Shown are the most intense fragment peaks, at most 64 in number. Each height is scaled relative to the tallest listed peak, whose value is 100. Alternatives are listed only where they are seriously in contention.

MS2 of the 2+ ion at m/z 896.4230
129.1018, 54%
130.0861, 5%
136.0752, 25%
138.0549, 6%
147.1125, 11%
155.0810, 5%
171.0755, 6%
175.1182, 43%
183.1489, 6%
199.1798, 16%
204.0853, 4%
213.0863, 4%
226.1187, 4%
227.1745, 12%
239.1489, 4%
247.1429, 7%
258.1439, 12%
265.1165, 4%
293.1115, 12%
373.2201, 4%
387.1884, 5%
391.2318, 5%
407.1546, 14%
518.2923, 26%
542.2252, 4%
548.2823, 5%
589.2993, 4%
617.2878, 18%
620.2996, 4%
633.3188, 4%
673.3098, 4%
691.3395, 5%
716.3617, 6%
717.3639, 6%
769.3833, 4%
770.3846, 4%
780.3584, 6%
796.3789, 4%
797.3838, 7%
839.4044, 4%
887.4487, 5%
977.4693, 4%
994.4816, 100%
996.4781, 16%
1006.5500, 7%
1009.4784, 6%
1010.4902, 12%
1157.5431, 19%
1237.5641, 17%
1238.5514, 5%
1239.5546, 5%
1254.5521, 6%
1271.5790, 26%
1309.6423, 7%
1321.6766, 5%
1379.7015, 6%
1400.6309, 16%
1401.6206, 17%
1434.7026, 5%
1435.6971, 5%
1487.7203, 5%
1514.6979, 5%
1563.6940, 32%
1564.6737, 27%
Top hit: KVYENYPTYDLTER via the M+1 peak (highly likely)
Elemental formula: C81H119N19O27
Calculated monoisotopic mass: 1789.8523 Da
Backbone bonds with an ion: 9 of 13
Observed mass: 1790.831 Da (M+1 peak)
Order taken from the database: K1-V2, P7-T8, L11-E13
Fragment ions: 136.08 imm(Y) | 175.12 y1 | 265.12 internal TY | 293.11 internal YE | 373.22 b3-H2O | 391.23 b3 | 407.15 internal YEN | 518.29 y4 | 617.29 b5-NH3 | 633.32 y5 | 769.38 a6 | 770.38 a6 iso1 | 780.36 b6-NH3 | 796.38 y6 | 797.38 b6 | 977.47 b8-H2O | 994.48 y8 | 1157.54 y9 | 1254.55 y10-NH3 | 1271.58 y10 | 1400.63 y11 | 1563.69 y12

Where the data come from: The analysed material came from Homo sapiens. Sample conditions: material: colon mucosa biopsy; clinical group: rheumatoid arthritis, gastrointestinal healthy; method: label-free LC-MS/MS, Q Exactive Plus, positive DDA. The proteins underwent trypsin digestion. Fragmentation type: HCD.